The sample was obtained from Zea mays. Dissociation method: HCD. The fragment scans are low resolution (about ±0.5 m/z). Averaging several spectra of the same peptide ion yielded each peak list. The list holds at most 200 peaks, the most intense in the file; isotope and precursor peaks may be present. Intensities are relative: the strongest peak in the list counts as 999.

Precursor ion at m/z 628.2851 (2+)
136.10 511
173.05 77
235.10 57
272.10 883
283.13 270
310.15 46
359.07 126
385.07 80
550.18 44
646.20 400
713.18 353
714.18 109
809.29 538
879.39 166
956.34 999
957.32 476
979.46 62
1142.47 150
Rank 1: IWFYGDDDPK
Assignment confidence: high
PTMs: none
Formula: C60H78N12O18
Matched intensity: 85%
Bonds covered: 5 of 9
Residues whose order the peaks leave open: G5-D7, D8-K10
Identified fragments: 136.10 is imm Y; 272.10 is a(2); 283.13 is b(2)-NH3; 359.07 is y(3); 646.20 is y(6); 809.29 is y(7); 879.39 is b(7)-H2O; 956.34 is y(8); 957.32 is y(8) 13C; 1142.47 is y(9)